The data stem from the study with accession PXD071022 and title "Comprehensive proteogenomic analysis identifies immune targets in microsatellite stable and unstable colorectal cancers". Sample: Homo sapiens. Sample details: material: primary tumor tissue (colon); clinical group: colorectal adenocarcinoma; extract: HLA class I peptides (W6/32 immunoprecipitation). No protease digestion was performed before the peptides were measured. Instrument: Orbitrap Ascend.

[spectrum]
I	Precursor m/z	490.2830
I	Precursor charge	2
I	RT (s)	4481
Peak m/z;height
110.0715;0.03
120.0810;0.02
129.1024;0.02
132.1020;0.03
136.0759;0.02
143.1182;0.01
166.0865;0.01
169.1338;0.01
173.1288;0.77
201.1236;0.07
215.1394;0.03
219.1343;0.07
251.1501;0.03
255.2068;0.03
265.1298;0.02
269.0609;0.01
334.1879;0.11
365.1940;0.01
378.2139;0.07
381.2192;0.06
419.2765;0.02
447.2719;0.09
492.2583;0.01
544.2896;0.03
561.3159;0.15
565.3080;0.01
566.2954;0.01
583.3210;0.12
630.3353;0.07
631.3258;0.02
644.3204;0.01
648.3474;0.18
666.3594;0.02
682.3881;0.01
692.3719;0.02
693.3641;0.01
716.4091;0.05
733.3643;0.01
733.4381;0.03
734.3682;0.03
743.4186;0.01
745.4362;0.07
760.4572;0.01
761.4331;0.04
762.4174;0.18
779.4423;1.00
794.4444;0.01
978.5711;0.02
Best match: SIPVHLNSL (85%); or SIPVHNLSL (10%)
These differ by one swap of neighbours.
Modifications: none; Calculated monoisotopic mass: 978.5498 Da; Protein match: Lysine-specific demethylase 5B (KDM5B, Q9UGL1); Residues: 1048-1056; Measured neutral mass: 978.551 Da; Order not shown by the fragments: S1-I2, H5-N7
What each peak is under the best match: y7 (779.4423), a2 (173.1288), internal PVHLNS (648.3474), y7-NH3 (762.4174), internal PVHLN (561.3159), y5 (583.3210), internal PVH (334.1879), internal IPVH (447.2719), b2 (201.1236), y2 (219.1343), b7²⁺ (381.2192), b7 (761.4331), imm. H (110.0715), y1 (132.1020), internal HL (251.1501), a7 (733.4381), y5-NH3 (566.2954), internal HLN (365.1940), b7-H2O (743.4186), y6 (682.3881), y5-H2O (565.3080)